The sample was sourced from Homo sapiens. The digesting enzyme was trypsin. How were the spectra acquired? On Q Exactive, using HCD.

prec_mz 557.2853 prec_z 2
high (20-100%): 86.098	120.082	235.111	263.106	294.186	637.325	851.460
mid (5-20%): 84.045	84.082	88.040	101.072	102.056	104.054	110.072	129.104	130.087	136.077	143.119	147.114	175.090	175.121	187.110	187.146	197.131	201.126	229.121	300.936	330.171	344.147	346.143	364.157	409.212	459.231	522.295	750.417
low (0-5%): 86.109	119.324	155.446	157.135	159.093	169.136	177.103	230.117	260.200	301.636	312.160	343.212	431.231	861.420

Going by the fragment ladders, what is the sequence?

Precursor m/z 557.2853 at 2+ works out to 1112.556 Da neutral mass.

For the y series, read from the C-terminus and start from water plus a proton (19.018):
y1 147.114: +128.096 = K
y2 294.186: +147.072 = F
y3 409.212: +115.026 = D
y4 522.295: +113.083 = L/I
y5 637.325: +115.030 = D
y6 750.417: +113.092 = L/I
y7 851.460: +101.043 = T
Spacing between the final y ion and MH+: 262.10 = perhaps D + F (order unknown)

b series, N-terminal residue first, counted from a proton (1.007):
b2 263.106: +262.099 = perhaps D + F, or M + M (order unknown)
b3 364.157: +101.051 = T

Putting the steps together: (262.099 Da)TLDLDFK. This is not a full sequence. L = Leu or Ile.

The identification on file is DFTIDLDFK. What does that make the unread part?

262.099: DF, 262.095 by calculation
The whole peptide comes to 1112.539 Da, against 1112.556 measured.

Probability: 99%
Annotated peaks:
mz,ion
147.11,y1+ +K
294.19,y2+ +F
409.21,y3+ +D
522.30,y4+ +L
637.33,y5+ +D
750.42,y6+ +I
851.46,y7+ +T
263.11,b2+ +DF
364.16,b3+ +T
129.10,y1-H2O+
130.09,y1-NH3+
346.14,b3-H2O+
459.23,b4-H2O+
88.04,a1+
235.11,a2+
201.13,ID-CO internal
229.12,ID internal
312.16,TID-H2O internal
330.17,TID internal
344.15,DLD internal
84.08,imm. K-NH3
86.10,imm. L/I
120.08,imm. F